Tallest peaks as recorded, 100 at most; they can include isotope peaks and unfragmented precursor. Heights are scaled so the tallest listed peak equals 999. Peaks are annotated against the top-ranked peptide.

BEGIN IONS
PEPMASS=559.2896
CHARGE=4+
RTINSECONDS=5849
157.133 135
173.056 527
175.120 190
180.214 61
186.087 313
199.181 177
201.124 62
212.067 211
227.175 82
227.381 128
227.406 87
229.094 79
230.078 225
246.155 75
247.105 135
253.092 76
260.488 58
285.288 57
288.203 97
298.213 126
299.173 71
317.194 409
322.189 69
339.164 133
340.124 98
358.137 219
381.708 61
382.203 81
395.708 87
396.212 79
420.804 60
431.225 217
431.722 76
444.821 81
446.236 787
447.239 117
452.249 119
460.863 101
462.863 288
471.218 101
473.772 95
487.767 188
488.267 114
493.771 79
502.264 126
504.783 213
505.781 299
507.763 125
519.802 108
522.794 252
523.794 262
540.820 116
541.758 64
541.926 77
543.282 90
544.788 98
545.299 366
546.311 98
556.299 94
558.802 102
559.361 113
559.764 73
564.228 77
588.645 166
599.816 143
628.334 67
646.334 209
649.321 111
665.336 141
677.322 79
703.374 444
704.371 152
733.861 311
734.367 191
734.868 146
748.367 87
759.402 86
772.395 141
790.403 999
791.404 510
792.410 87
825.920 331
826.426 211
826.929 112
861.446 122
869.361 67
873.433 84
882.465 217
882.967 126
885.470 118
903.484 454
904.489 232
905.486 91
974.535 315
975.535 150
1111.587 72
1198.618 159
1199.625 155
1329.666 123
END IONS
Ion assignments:
ion	m/z
y1	175.120
y2	246.155
y3	317.194
y4	446.236
y5	545.299
y7	703.374
y8	790.403
y8 2+	395.708
y9	903.484
y9 2+	452.249
y10	974.535
y10 2+	487.767
y11	1111.587
y11 2+	556.299
y12	1198.618
y12 2+	599.816
y13	1329.666
y13 2+	665.336
y14 2+	733.861
y16 2+	825.920
y17 2+	882.465
y17 3+	588.645
b2	173.056
b3	230.078
b4	358.137
b5	471.218
y6-H2O	628.334
y8-H2O	772.395
y9-H2O	885.470
b3-H2O	212.067
b4-H2O	340.124
internal-GQ	186.087
internal-IL-CO	199.181
internal-LS	201.124
internal-IL	227.175
internal-ILA	298.213
internal-GQI	299.173
internal-AIH	322.189
y8 2+ 13C	396.212
y4 13C	447.239
y10 2+ 13C	488.267
y7 13C	704.371
y14 2+ 13C	734.367
y14 2+ 13C2	734.868
y8 13C	791.404
y8 13C2	792.410
y16 2+ 13C	826.426
y16 2+ 13C2	826.929
y17 2+ 13C	882.967
y9 13C	904.489
y9 13C2	905.486
y10 13C	975.535
y12 13C	1199.625
Candidates:
1. DGGQILAIHMSHALSGTVEAAR, 0.99
Formula: C94H156N30O31S | Calculated monoisotopic mass: 2233.1273 Da | Error: +0.9 ppm | Cleavages seen: 18 of 21 | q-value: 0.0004 | Species: Streptococcus pneumoniae | Precursor neutral mass: 2233.129 Da

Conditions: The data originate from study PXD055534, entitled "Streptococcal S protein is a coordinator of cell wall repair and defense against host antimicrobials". The origin of the sample is Streptococcus pneumoniae D39. Cleavage enzyme: trypsin. Source instrument: Orbitrap Exploris 480.